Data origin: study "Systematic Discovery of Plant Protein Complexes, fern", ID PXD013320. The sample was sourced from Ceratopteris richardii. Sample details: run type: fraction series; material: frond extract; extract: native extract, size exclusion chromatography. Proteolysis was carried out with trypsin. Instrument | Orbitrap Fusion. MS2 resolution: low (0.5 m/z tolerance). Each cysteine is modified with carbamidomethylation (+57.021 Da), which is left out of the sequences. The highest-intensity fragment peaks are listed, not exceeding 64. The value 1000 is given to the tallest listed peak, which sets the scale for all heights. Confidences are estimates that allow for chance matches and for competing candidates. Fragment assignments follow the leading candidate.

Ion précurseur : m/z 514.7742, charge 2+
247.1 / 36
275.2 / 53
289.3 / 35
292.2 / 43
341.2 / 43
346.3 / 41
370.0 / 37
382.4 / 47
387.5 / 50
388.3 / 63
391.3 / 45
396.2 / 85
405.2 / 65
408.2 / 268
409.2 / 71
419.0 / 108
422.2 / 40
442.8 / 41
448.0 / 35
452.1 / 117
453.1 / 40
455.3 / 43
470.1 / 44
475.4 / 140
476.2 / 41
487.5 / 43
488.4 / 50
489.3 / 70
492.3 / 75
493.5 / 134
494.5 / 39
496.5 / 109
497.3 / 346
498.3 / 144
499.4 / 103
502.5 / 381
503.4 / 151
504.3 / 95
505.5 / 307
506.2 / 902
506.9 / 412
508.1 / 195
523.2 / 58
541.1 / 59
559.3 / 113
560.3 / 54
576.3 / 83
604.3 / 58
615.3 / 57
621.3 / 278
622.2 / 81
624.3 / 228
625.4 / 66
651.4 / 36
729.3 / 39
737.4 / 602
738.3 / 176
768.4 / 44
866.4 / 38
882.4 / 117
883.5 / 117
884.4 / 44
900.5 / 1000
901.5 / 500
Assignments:
m/z 900.5: y7+
m/z 737.4: y6+
m/z 901.5: y7+ 13C
m/z 505.5: prec-H2O++
m/z 621.3: b5+
m/z 408.2: y3+
m/z 624.3: y5+
m/z 738.3: y6+ 13C
m/z 882.4: b7+
m/z 622.2: b5+ 13C
m/z 409.2: y3+ 13C
m/z 489.3: b4-NH3+
m/z 625.4: y5+ 13C
m/z 405.2: b3+
m/z 388.3: b3-NH3+
m/z 604.3: b5-NH3+
m/z 523.2: y4+
m/z 275.2: b2-NH3+
m/z 391.3: y3-NH3+
m/z 768.4: b6+
m/z 292.2: b2+
Candidates:
#1 KYLTDFNK, confident
Modified residues: none
Precursor error: +0.0 ppm
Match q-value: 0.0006
Protein match: Acireductone dioxygenase (KP509_16G065600, A0A8T2T361)
Taxon: Ceratopteris richardii
Measured neutral mass: 1027.534 Da